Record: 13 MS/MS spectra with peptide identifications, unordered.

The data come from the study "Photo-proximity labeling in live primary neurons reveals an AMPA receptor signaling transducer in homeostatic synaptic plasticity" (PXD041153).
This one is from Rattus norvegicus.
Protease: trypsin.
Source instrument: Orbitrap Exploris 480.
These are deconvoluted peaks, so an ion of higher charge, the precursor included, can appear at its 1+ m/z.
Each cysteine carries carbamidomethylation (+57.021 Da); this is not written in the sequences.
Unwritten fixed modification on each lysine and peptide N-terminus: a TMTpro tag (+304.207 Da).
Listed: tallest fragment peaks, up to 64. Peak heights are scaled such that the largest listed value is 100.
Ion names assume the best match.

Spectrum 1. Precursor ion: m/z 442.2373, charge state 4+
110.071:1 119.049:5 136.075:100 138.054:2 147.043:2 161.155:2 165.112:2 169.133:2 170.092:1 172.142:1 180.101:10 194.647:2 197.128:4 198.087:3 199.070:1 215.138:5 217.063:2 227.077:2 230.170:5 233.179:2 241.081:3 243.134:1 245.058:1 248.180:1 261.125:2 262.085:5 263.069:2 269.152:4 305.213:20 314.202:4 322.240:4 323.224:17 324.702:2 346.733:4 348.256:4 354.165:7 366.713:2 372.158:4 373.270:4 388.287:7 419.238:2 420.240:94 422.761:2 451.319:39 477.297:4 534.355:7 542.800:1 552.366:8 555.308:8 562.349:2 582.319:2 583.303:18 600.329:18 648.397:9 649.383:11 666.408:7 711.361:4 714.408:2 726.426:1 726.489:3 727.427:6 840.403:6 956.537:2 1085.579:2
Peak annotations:
  451.319 y1
  552.366 y2
  666.408 y3
  420.240 b1
  583.303 b2
  711.361 b3
  840.403 b4
  534.355 y2-18
  648.397 y3-18
  649.383 y3-17
  324.702 y3-18^2
  555.308 a2
  215.138 EL-28 internal
  243.134 EL internal
  261.125 LM[+15.9949] internal
  262.085 M[+15.9949]N internal
  136.075 immonium Y
  305.213 tag ion
Best match: DYQELM[+15.9949]NTK (very strong, 99%)
Formula: C64[13C]14H126N14[15N]4O25S | Calculated mass: 1764.9213 Da

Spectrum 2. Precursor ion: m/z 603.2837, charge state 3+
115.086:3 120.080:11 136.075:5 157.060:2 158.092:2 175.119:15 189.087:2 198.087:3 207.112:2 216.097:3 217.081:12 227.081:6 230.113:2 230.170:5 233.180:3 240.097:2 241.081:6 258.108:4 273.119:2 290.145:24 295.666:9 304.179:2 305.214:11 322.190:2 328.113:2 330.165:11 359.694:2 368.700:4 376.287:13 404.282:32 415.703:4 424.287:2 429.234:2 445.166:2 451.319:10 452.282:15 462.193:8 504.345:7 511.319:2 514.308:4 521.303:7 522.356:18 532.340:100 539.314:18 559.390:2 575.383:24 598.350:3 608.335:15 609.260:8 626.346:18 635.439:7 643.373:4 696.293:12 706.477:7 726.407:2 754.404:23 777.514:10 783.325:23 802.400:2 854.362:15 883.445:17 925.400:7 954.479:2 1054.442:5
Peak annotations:
  175.119 y1
  290.145 y2
  462.193 y4
  609.260 y5
  696.293 y6
  783.325 y7
  854.362 y8
  925.400 y9
  1054.442 y10
  452.282 b1
  539.314 b2
  626.346 b3
  754.404 b4
  883.445 b5
  954.479 b6
  158.092 y1-17
  273.119 y2-17
  445.166 y4-17
  521.303 b2-18
  608.335 b3-18
  424.287 a1
  511.319 a2
  598.350 a3
  726.407 a4
  198.087 SQ-18 internal
  216.097 SQ internal
  230.113 AAS internal
  240.097 QE-18 internal
  258.108 QE internal
  120.080 immonium F
  305.214 tag ion
Best match: FSSQEAASSFGDDR (very strong, 99%)
Formula: C70[13C]7H115N19[15N]2O29 | Calculated mass: 1806.8345 Da | Organism: Rattus norvegicus

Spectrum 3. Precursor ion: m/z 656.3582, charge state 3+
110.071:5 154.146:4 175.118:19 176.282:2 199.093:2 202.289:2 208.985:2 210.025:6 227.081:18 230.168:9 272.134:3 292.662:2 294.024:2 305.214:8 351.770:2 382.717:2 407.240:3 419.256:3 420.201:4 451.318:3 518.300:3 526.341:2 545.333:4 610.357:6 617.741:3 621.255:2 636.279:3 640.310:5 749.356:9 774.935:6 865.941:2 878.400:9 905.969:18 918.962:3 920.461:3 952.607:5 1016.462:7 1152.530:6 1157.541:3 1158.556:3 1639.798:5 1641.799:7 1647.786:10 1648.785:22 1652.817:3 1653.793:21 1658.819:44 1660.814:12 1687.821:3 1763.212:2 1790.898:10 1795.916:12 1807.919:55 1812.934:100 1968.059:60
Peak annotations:
  175.118 y1
  420.201 y3
  636.279 y5
  749.356 y6
  878.400 y7
  419.256 b1
  952.607 b3
  545.333 b4^2
  272.134 y2-17
  110.071 immonium H
  305.214 tag ion
Best match: NTKHEISEMNR (strong, 90%)
Formula: C70[13C]14H141N21[15N]4O26S | Calculated mass: 1966.0551 Da

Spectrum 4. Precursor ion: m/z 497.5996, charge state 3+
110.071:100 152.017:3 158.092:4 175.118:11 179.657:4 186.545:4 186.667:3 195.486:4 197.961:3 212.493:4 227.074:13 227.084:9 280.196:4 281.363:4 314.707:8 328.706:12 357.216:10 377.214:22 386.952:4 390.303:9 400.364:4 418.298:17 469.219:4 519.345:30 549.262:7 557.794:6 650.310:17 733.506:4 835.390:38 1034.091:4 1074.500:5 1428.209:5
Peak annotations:
  175.118 y1
  377.214 y3
  549.262 y5
  650.310 y6
  835.390 y8
  418.298 b1
  519.345 b2
  328.706 b3^2
  357.216 b4^2
  557.794 b8^2
  158.092 y1-17
  390.303 a1
  110.071 immonium H
Best match: ITHGQTGDTTR (very strong, 99%)
Formula: C55[13C]7H104N18[15N]2O22 | Calculated mass: 1489.7810 Da | Organism: Homo sapiens

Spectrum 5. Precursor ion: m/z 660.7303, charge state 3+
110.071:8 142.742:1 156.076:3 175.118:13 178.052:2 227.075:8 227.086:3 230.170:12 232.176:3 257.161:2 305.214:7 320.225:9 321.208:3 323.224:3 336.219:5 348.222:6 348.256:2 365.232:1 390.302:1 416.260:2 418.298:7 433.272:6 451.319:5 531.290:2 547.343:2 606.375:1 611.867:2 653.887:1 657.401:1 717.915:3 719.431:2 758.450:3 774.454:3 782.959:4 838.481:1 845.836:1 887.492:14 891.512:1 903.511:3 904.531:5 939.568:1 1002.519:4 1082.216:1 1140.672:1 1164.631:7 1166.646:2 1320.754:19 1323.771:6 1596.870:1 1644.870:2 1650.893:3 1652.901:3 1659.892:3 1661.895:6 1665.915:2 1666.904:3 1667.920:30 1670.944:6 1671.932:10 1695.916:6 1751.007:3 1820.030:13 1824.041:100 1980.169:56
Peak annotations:
  175.118 y1
  416.260 y4
  657.401 y6
  758.450 y7
  887.492 y8
  1002.519 y9
  717.915 y10^2
  774.454 y11^2
  433.272 b1
  547.343 b4^2
  611.867 b5^2
  1323.771 b6
  782.959 b8^2
  257.161 y2-17
  1980.169 precursor
  305.214 tag ion
Best match: QIKDETLQAAVR (strong, 90%)
Formula: C74[13C]14H152N20[15N]4O26 | Calculated mass: 1979.1661 Da | Organism: Rattus norvegicus

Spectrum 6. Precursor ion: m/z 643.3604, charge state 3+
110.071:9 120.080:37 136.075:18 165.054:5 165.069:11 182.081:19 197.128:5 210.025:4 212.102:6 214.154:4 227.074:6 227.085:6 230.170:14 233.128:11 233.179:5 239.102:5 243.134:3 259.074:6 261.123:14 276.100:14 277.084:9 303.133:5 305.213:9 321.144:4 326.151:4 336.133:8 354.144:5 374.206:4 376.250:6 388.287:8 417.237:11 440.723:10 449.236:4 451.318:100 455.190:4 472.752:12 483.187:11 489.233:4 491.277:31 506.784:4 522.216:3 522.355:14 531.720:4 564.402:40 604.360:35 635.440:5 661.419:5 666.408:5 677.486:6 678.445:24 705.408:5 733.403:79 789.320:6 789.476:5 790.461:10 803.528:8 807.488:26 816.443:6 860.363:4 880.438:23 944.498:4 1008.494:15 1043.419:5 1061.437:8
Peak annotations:
  451.318 y1
  564.402 y2
  678.445 y3
  807.488 y4
  376.250 b1
  491.277 b2
  604.360 b3
  733.403 b4
  880.438 b5
  1008.494 b6
  661.419 y3-17
  789.476 y4-18
  790.461 y4-17
  816.443 b5-64
  944.498 b6-64
  705.408 a4
  243.134 LE internal
  259.074 EM[+15.9949]-18 internal
  276.100 M[+15.9949]Q internal
  277.084 EM[+15.9949] internal
  305.213 tag ion
Best match: ADLEM[+15.9949]QIENLK (very strong, 99%)
Formula: C71[13C]14H144N16[15N]4O27S | Calculated mass: 1927.0582 Da

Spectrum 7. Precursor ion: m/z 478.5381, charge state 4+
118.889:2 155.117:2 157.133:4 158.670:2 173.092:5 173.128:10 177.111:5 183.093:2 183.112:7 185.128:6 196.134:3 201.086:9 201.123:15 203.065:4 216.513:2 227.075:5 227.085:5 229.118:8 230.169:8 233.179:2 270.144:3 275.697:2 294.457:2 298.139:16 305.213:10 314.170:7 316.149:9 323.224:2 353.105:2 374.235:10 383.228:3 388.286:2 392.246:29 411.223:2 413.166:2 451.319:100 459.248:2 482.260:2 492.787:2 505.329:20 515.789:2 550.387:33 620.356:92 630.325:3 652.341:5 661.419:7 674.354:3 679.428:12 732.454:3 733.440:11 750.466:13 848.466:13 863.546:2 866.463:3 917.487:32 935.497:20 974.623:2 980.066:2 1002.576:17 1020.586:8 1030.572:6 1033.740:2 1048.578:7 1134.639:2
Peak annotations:
  451.319 y1
  550.387 y2
  275.697 y2^2
  679.428 y3
  750.466 y4
  863.546 y5
  392.246 b1
  505.329 b2
  620.356 b3
  733.440 b4
  848.466 b5
  935.497 b6
  1048.578 b7
  661.419 y3-18
  732.454 y4-18
  917.487 b6-18
  1030.572 b7-18
  1020.586 a7
  157.133 IA-28 internal
  173.092 AE-28 internal
  173.128 SI-28 internal
  183.112 SI-18 internal
  185.128 IA internal
  201.086 AE internal
  201.123 SI internal
  203.065 DS internal
  229.118 LD internal
  298.139 LDS-18 internal
  314.170 IAE internal
  316.149 LDS internal
  305.213 tag ion
Best match: SLDLDSIIAEVK (very strong, 99%)
Formula: C73[13C]14H149N15[15N]4O27 | Calculated mass: 1910.1221 Da

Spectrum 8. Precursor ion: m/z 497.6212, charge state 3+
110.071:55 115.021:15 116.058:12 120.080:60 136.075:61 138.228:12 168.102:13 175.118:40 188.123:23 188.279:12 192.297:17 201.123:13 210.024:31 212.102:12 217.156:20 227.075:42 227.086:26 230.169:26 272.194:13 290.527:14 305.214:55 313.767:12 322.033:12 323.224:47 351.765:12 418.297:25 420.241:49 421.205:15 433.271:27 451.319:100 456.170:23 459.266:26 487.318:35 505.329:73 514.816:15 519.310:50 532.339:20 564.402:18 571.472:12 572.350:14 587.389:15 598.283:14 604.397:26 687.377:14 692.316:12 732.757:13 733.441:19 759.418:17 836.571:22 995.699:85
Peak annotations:
  175.118 y1
  459.266 y4
  572.350 y5
  687.377 y6
  418.297 b1
  505.329 b2
  604.397 b3
  733.441 b4
  487.318 b2-18
  305.214 tag ion
Best match: LSVEADINGLR (very strong, 99%)
Formula: C58[13C]7H112N16[15N]2O21 | Calculated mass: 1489.8425 Da | Organism: Homo sapiens

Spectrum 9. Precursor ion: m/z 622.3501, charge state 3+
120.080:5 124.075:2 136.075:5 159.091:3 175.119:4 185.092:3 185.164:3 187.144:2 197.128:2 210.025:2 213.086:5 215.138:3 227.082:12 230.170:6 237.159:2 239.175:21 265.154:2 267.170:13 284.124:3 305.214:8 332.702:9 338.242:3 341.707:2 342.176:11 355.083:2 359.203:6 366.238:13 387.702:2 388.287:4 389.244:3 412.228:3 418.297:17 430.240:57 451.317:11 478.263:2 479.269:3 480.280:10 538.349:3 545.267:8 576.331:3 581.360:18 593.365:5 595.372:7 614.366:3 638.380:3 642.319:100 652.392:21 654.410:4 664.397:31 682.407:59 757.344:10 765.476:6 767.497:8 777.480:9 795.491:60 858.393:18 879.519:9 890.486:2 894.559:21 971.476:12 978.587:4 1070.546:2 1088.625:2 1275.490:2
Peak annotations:
  175.119 y1
  359.203 y3
  430.240 y4
  545.267 y5
  642.319 y6
  757.344 y7
  858.393 y8
  971.476 y9
  1070.546 y10
  418.297 b1
  581.360 b2
  682.407 b3
  795.491 b4
  894.559 b5
  342.176 y3-17
  412.228 y4-18
  664.397 b3-18
  777.480 b4-18
  654.410 a3
  767.497 a4
  185.092 PS internal
  187.144 TL-28 internal
  197.128 TL-18 internal
  213.086 DP internal
  215.138 TL internal
  284.124 PDA internal
  136.075 immonium Y
  305.214 tag ion
Best match: LYTLVLTDPDAPSR (very strong, 99%)
Formula: C78[13C]7H138N18[15N]2O26 | Calculated mass: 1864.0267 Da | Organism: Rattus norvegicus

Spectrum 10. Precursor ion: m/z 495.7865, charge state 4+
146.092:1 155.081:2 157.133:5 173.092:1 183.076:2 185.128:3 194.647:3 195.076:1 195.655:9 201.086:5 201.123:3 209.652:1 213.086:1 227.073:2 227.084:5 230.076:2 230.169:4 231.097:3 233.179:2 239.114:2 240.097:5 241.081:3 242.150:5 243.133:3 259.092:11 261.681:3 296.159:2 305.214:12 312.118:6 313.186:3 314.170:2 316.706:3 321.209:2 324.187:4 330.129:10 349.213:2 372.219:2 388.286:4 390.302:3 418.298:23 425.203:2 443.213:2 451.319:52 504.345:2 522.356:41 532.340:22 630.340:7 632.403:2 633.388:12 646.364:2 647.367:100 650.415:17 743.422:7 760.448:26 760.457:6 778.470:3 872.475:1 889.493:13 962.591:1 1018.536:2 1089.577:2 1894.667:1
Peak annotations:
  451.319 y1
  522.356 y2
  261.681 y2^2
  650.415 y3
  778.470 y4
  962.591 y6
  418.298 b1
  532.340 b2
  647.367 b3
  760.457 b4
  889.493 b5
  1018.536 b6
  1089.577 b7
  632.403 y3-18
  633.388 y3-17
  630.340 b3-17
  743.422 b4-17
  390.302 a1
  504.345 a2
  157.133 AL-28 internal
  173.092 EA-28 internal
  183.076 EA-18 internal
  185.128 AL internal
  201.086 EA internal
  230.076 ND internal
  231.097 EE-28 internal
  241.081 EE-18 internal
  242.150 LQ internal
  243.133 LE internal
  259.092 EE internal
  296.159 EAL-18 internal
  312.118 EEA-18 internal
  313.186 ALQ internal
  314.170 EAL internal
  330.129 EEA internal
  443.213 LEEA internal
  305.214 tag ion
Best match: LNDLEEALQQAK (very strong, 99%)
Formula: C74[13C]14H148N18[15N]4O28 | Calculated mass: 1979.1185 Da | Organism: Homo sapiens

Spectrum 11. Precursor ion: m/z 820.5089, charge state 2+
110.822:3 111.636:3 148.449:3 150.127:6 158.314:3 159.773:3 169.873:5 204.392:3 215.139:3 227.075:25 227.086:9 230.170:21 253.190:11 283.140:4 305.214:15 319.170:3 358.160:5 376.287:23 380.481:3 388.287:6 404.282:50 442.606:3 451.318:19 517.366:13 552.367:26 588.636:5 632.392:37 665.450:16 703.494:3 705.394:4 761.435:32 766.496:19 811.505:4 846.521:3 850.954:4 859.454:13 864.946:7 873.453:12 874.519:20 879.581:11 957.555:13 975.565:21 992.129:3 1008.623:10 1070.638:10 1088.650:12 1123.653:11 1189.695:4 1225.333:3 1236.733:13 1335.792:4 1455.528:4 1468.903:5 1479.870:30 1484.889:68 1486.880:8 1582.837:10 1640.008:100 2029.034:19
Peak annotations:
  451.318 y1
  552.367 y2
  665.450 y3
  766.496 y4
  879.581 y5
  1008.623 y6
  1123.653 y7
  1236.733 y8
  404.282 b1
  517.366 b2
  632.392 b3
  761.435 b4
  874.519 b5
  975.565 b6
  1088.650 b7
  1189.695 b8
  957.555 b6-18
  1070.638 b7-18
  376.287 a1
  846.521 a5
  811.505 precursor-18^2
  1640.008 precursor
  215.139 LT internal
  358.160 LDE internal
  305.214 tag ion
Best match: VLDELTLTK (very strong, 99%)
Formula: C62[13C]14H132N12[15N]4O22 | Calculated mass: 1639.0053 Da | Organism: Homo sapiens

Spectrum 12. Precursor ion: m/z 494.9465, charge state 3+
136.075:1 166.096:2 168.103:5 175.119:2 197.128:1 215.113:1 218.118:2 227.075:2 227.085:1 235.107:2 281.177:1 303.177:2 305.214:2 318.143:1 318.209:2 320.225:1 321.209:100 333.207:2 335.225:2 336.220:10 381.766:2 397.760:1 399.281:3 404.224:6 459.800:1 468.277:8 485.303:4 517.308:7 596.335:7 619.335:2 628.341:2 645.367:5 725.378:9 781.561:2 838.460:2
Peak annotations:
  175.119 y1
  303.177 y3
  404.224 y4
  517.308 y5
  645.367 y6
  468.277 b1
  596.335 b2
  725.378 b3
  838.460 b4
  215.113 y2-17
  628.341 y6-17
  136.075 immonium Y
  305.214 tag ion
Best match: YQELQITAGR (very strong, 99%)
Formula: C59[13C]7H108N16[15N]2O20 | Calculated mass: 1481.8163 Da

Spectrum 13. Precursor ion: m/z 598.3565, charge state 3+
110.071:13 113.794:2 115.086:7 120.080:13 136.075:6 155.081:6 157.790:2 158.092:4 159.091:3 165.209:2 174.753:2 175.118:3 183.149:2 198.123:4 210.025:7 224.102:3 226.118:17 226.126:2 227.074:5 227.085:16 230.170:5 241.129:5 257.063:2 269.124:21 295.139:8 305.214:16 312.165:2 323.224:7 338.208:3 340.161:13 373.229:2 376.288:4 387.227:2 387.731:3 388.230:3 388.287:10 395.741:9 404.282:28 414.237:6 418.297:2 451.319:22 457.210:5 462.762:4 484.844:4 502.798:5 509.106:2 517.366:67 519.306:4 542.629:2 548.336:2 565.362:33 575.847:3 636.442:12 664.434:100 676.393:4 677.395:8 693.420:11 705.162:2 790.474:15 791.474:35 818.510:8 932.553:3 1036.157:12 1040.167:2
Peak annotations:
  451.319 y1
  565.362 y2
  693.420 y3
  790.474 y4
  395.741 y4^2
  404.282 b1
  517.366 b2
  664.434 b3
  818.510 b5
  932.553 b6
  548.336 y2-17
  676.393 y3-17
  387.227 y4-17^2
  376.288 a1
  636.442 a3
  155.081 PG internal
  198.123 PQ-28 internal
  226.118 PQ internal
  269.124 PGN internal
  340.161 PQN internal
  120.080 immonium F
  305.214 tag ion
Best match: VLFPGNAPQNK (very strong, 99%)
Formula: C70[13C]14H135N17[15N]4O21 | Calculated mass: 1792.0492 Da